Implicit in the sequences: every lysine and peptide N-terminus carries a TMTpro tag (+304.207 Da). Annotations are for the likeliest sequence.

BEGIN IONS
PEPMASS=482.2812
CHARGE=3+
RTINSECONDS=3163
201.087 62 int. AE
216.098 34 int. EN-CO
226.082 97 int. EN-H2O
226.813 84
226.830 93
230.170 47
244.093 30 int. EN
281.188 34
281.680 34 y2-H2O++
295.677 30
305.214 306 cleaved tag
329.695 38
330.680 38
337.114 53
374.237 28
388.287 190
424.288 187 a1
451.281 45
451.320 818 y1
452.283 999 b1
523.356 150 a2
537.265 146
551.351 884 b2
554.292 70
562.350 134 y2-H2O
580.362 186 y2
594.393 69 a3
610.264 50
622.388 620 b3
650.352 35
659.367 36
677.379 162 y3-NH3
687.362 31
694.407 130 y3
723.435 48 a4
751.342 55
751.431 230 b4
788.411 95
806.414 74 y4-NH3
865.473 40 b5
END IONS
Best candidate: FVAENEK [98%]
PTMs: only the fixed ones; Mass error: -0.1 ppm; Explained intensity: 82%; Bond coverage: 6 of 6; Source protein: Putative serine/threonine protein phosphatase (Bd2641, Q6MJX5); Taxon: Bdellovibrio bacteriovorus; Neutral mass: 1443.822 Da; Residues the ladder does not order: none

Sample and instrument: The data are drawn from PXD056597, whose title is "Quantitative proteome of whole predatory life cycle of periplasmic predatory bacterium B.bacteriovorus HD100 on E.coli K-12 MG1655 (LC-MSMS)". Sample from Bdellovibrio bacteriovorus HD100. Recorded for this sample: strain: HD100 and K-12 MG1655; material: cell pellet; genotype: wild type; medium: Ca/HEPES buffer. Cleaved with trypsin. The instrument used was Orbitrap Fusion Lumos.